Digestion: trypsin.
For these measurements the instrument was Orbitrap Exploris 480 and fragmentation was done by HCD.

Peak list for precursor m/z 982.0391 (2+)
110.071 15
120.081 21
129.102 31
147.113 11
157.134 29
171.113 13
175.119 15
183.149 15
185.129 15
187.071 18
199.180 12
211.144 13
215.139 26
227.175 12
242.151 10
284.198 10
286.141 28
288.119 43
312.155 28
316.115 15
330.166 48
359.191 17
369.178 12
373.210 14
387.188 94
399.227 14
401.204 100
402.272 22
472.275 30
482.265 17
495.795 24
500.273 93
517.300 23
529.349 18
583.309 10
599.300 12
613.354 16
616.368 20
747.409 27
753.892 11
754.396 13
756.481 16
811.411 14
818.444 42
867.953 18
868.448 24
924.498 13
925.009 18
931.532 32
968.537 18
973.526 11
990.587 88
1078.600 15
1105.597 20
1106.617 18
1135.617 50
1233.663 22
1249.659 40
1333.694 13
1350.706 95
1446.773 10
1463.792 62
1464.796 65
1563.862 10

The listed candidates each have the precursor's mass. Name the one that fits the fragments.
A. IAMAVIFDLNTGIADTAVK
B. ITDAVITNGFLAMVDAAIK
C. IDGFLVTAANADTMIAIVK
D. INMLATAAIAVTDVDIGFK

B, which is ITDAVITNGFLAMVDAAIK. Matches among the b and y ions: 2 for A, 18 for B, 2 for C and 1 for D.

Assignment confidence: 0.99
Peaks accounted for: 147.113 -> y1+; 402.272 -> y4+; 517.300 -> y5+; 616.368 -> y6+; 747.409 -> y7+; 818.444 -> y8+; 931.532 -> y9+; 1078.600 -> y10+; 1135.617 -> y11+; 1249.659 -> y12+; 1350.706 -> y13+; 1463.792 -> y14+; 215.139 -> b2+; 330.166 -> b3+; 401.204 -> b4+; 500.273 -> b5+; 613.354 -> b6+; 1446.773 -> b14+; 129.102 -> y1-H2O+; 1333.694 -> y13-NH3+; 312.155 -> b3-H2O+; 482.265 -> b5-H2O+; 811.411 -> b8-NH3+; 868.448 -> b9-NH3+; 373.210 -> a4+; 472.275 -> a5+; 973.526 -> precursor-NH3++; 157.134 -> int. LA-CO; 171.113 -> int. AV; 185.129 -> int. LA; 187.071 -> int. DA; 284.198 -> int. AVI; 286.141 -> int. DAV; 288.119 -> int. TDA; 387.188 -> int. TDAV; 399.227 -> int. DAVI; 120.081 -> imm(F); 1464.796 -> y14+ 13C